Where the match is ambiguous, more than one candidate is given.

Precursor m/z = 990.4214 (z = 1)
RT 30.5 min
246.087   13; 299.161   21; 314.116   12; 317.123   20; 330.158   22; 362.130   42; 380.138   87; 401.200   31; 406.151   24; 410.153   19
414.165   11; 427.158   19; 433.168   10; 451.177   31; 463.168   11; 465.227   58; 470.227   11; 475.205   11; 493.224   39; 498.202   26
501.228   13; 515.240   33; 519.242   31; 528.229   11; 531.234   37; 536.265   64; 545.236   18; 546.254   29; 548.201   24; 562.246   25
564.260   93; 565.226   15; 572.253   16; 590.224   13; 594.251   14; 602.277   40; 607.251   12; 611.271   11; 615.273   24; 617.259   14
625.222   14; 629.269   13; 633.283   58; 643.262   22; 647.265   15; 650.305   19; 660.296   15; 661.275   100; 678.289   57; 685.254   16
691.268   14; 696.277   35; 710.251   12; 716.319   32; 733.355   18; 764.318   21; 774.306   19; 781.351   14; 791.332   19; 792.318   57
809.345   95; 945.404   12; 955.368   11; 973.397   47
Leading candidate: YTDLANMY
Chance of being right: 0.99
Modifications: none; Formula: C44H63N9O15S; Theoretical neutral mass: 989.4164 Da; Precursor error: -2.3 ppm; Explained intensity: 54%; From protein: Interferon-induced protein with tetratricopeptide repeats 5 (IFIT5, Q13325); Species: Homo sapiens; Measured neutral mass: 989.414 Da
Assigned peaks:
internal NM: 246.087
internal ANM: 317.123
internal TDL: 330.158
b3: 380.138
internal TDLA: 401.200
y3: 427.158
a4: 465.227
b4-H2O: 475.205
b4: 493.224
y4: 498.202
a5: 536.265
b5-H2O: 546.254
b5: 564.260
y5-NH3: 594.251
y5: 611.271
a6: 650.305
b6-H2O: 660.296
b6-NH3: 661.275
b6: 678.289
a7: 781.351
b7-H2O: 791.332
b7-NH3: 792.318
b7: 809.345
precursor-NH3: 973.397

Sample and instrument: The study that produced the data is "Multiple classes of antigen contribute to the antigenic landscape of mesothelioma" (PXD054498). The sample analysed here came from Homo sapiens. The sample: material: pleural effusion cells; clinical group: epithelioid malignant pleural mesothelioma; extract: HLA class I peptides (W6/32 immunoprecipitation). The workflow contained no protease digestion step. The measurements were made on Bruker Daltonics timsTOF series.